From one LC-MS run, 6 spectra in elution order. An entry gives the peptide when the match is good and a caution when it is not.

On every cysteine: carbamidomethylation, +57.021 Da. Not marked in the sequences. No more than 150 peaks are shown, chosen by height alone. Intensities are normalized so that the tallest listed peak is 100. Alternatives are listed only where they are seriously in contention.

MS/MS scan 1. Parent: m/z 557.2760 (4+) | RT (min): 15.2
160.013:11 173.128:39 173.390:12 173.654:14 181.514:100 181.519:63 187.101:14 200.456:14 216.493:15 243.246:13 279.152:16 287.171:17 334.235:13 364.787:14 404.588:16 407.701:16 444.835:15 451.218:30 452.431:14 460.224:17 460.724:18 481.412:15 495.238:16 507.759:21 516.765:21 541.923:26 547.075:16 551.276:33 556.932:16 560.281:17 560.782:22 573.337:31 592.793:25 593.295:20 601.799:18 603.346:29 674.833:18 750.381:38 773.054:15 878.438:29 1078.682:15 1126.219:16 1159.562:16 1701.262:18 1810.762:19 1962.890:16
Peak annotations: y5 603.346, y6 750.381, y7 878.438, b9++ 460.224, b10++ 516.765, b11++ 560.281, b13++ 674.833, b15+++ 541.923, y8-NH3++ 495.238, b8-H2O++ 407.701, b9-H2O++ 451.218, b10-H2O++ 507.759, b11-H2O++ 551.276, b12-H2O++ 601.799, a2 173.128, b9++ iso1 460.724, b11++ iso1 560.782
Proposed sequence: SIGHAHQTSISTQQM[+15.9949]TNLQK [0.80]

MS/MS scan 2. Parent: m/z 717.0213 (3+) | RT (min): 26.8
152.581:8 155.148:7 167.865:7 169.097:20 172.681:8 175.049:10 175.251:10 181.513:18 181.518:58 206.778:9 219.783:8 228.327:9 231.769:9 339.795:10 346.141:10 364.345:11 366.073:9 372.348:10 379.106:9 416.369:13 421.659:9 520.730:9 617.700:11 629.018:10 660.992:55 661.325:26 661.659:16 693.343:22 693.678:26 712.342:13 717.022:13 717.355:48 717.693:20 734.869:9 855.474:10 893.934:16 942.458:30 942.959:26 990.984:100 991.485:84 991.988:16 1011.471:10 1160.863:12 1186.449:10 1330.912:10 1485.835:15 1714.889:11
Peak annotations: y17++ 893.934, y18++ 942.458, y19++ 990.984, y19+++ 660.992, y20+++ 693.343, b2 169.097, parent+++ 717.022, y19+++ iso1 661.325, y19+++ iso2 661.659, y20+++ iso1 693.678, y18++ iso1 942.959, y19++ iso1 991.485, y19++ iso2 991.988
Proposed sequence: APPPPPRTDSSDDAAELSVAR [0.60]

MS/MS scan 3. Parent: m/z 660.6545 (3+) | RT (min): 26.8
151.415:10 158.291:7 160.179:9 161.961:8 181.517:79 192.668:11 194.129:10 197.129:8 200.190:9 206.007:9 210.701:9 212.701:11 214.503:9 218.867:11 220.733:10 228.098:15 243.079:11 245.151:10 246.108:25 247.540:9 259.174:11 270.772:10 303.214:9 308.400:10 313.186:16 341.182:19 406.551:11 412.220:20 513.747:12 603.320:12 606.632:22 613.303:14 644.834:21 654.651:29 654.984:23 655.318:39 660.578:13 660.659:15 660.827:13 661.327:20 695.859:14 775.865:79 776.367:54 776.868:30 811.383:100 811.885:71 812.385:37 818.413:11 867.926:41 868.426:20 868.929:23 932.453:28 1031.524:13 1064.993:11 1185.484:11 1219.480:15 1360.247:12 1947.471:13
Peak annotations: nothing assigned
Proposed sequence: unidentified

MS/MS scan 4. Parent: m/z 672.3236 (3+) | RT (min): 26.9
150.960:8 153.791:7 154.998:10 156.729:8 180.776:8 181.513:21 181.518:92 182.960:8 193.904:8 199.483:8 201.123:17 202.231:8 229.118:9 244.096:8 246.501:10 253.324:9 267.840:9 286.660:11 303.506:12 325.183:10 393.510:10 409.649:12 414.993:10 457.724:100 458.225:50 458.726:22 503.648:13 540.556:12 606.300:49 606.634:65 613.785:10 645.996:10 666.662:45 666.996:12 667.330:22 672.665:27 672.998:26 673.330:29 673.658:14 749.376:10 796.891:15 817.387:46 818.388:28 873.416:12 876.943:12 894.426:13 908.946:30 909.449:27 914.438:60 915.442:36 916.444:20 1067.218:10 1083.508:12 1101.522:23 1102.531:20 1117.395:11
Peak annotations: y7 817.387, y8 914.438, y8++ 457.724, b2 229.118, b10 1101.522, b10-H2O 1083.508, a2 201.123, y8++ iso1 458.225, y8++ iso2 458.726, y7 iso1 818.388, y8 iso1 915.442, y8 iso2 916.444, b10 iso1 1102.531
Proposed sequence: EVGTKPVECTPPEGMEVR [0.60]

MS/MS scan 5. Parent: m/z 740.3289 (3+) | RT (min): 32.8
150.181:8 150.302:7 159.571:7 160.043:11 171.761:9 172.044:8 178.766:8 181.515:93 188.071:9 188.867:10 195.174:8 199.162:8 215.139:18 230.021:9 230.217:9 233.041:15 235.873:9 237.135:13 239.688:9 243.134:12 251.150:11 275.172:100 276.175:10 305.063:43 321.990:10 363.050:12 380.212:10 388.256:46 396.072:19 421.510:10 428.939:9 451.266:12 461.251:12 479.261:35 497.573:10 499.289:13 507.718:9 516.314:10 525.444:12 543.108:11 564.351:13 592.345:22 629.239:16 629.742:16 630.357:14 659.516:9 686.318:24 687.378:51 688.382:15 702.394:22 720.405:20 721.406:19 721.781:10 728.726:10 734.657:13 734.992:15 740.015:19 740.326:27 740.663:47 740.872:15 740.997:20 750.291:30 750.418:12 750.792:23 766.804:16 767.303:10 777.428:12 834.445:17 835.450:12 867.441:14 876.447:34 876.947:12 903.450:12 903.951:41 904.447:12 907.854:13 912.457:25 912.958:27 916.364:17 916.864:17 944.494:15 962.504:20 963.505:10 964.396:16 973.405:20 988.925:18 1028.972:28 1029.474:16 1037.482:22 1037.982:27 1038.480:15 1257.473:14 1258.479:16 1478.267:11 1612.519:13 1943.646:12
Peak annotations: nothing assigned
Proposed sequence: unassigned

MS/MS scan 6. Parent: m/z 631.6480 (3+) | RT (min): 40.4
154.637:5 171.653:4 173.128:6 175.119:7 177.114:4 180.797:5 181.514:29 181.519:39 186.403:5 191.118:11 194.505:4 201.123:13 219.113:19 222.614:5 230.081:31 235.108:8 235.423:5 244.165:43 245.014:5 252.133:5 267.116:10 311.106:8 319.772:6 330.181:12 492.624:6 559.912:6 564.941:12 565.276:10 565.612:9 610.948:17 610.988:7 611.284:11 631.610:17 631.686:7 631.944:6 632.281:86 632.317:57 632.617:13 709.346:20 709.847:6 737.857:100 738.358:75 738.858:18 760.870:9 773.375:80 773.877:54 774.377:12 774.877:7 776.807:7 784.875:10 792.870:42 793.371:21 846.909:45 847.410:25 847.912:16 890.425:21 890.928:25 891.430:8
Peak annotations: y1 175.119, y12++ 709.346, y13++ 737.857, y14++ 773.375, y15++ 846.909, y15+++ 564.941, y16++ 890.425, b2 201.123, b3-H2O 330.181, a2 173.128, internal FA-CO 191.118, internal FA 219.113, internal SF 235.108, y15+++ iso1 565.276, y15+++ iso2 565.612, y12++ iso1 709.847, y13++ iso1 738.358, y13++ iso2 738.858, y14++ iso1 773.877, y14++ iso2 774.377, y14++ iso3 774.877, y15++ iso1 847.410, y15++ iso2 847.912, y16++ iso1 890.928, y16++ iso2 891.430
Proposed sequence: LSFAGSSPQQLEEGMRR [0.90]

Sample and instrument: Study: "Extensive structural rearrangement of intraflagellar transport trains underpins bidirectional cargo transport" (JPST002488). Sample: Chlamydomonas reinhardtii. Experimental condition: strain: CC-4422 (dhc1b-3, mt+); genotype: dhc1b-3 temperature-sensitive dynein-2 heavy chain mutant; material: cilia; treatment: 34 °C for 10 hours, in situ DSSO cross-linking; medium: Tris-acetate-phosphate (TAP); extract: DSSO cross-linked peptides, size exclusion chromatography fraction; fraction: SEC C4. The digestion used trypsin. For these measurements the instrument was Orbitrap Eclipse.